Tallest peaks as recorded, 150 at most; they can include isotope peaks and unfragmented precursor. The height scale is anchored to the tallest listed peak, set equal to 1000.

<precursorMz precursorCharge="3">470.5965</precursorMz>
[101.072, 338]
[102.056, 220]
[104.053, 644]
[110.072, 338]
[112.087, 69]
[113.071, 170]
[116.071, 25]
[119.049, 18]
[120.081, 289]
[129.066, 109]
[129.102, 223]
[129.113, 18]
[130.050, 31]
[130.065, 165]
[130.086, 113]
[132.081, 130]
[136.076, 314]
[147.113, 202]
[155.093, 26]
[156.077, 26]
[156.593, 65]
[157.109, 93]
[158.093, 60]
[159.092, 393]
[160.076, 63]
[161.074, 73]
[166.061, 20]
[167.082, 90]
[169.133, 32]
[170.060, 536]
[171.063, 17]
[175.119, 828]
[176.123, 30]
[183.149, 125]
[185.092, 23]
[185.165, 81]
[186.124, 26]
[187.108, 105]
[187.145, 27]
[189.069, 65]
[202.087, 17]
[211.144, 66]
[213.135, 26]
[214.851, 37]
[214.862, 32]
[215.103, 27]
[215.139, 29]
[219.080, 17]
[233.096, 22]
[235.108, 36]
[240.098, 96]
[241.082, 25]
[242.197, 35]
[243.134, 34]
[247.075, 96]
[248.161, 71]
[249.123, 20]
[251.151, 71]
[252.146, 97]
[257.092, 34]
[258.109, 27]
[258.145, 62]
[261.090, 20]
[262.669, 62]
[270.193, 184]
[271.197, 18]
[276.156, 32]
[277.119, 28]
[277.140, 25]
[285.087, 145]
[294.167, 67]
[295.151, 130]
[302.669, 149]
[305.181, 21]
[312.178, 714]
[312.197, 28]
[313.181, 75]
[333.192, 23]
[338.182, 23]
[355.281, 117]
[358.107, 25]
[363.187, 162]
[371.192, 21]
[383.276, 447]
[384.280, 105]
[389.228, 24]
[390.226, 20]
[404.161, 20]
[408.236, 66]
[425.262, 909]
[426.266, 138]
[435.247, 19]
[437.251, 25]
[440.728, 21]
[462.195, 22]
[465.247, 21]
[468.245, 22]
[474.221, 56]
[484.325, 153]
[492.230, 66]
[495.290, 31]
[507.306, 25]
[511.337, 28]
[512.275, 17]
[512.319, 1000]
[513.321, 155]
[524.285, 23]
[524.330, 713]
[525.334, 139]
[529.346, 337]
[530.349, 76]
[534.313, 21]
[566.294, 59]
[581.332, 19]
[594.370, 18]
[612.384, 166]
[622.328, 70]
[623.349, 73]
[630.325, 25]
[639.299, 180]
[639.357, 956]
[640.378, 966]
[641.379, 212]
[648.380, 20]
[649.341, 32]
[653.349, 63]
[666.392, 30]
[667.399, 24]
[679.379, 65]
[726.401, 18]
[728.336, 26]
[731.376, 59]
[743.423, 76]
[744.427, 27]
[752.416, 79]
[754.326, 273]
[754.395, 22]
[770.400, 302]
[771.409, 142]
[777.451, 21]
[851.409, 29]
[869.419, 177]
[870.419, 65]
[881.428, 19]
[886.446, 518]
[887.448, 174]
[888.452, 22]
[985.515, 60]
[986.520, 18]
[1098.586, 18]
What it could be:
- RILEQMDVIHR	0.99
Modifications: none
Monoisotopic mass: 1408.7609 Da
Error: +4.8 ppm
Explained intensity: 66%
Bond coverage: 9 of 10
Observed mass: 1408.768 Da
Fragment annotation: 101.072 is immonium Q, 102.056 is immonium E, 104.053 is immonium M, 110.072 is immonium H, 112.087 is immonium R-NH3, 129.113 is a(1), 156.593 is y(2)^2+, 157.109 is y(1)-H2O, 158.093 is y(1)-NH3, 175.119 is y(1), 176.123 is y(1) M+1, 187.108 is int(DV-CO), 213.135 is y(3)^2+, 215.103 is int(DV), 215.139 is int(LE-CO), 219.080 is int(MD-CO), 240.098 is int(EQ-H2O), 242.197 is a(2), 243.134 is int(LE), 247.075 is int(MD), 251.151 is int(IH), 258.109 is int(EQ), 262.669 is y(4)^2+, 270.193 is b(2), 271.197 is b(2) M+1, 294.167 is y(2)-H2O, 295.151 is y(2)-NH3, 312.178 is y(2), 313.181 is y(2) M+1, 355.281 is a(3), 371.192 is int(LEQ), 383.276 is b(3), 384.280 is b(3) M+1, 408.236 is y(3)-NH3, 425.262 is y(3), 426.266 is y(3) M+1, 440.728 is y(7)-H2O^2+, 465.247 is int(DVIH), 484.325 is a(4), 495.290 is b(4)-NH3, 507.306 is y(4)-NH3, 512.319 is b(4), 513.321 is b(4) M+1, 524.330 is y(4), 525.334 is y(4) M+1, 612.384 is a(5), 622.328 is y(5)-NH3, 623.349 is b(5)-NH3, 639.357 is y(5), 640.378 is b(5), 641.379 is b(5) M+1, 754.395 is b(6)-NH3, 770.400 is y(6), 771.409 is y(6) M+1, 869.419 is b(7)-NH3, 870.419 is b(7)-NH3 M+1, 881.428 is y(7)-NH3, 886.446 is b(7), 887.448 is b(7) M+1, 888.452 is b(7) M+2, 985.515 is b(8), 986.520 is b(8) M+1

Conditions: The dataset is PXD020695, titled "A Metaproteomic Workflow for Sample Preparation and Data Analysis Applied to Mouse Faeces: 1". The sample: organism: mouse gut metagenome; material: faeces. Enzyme: trypsin. The instrument in this experiment was Q Exactive HF; ions were fragmented by HCD.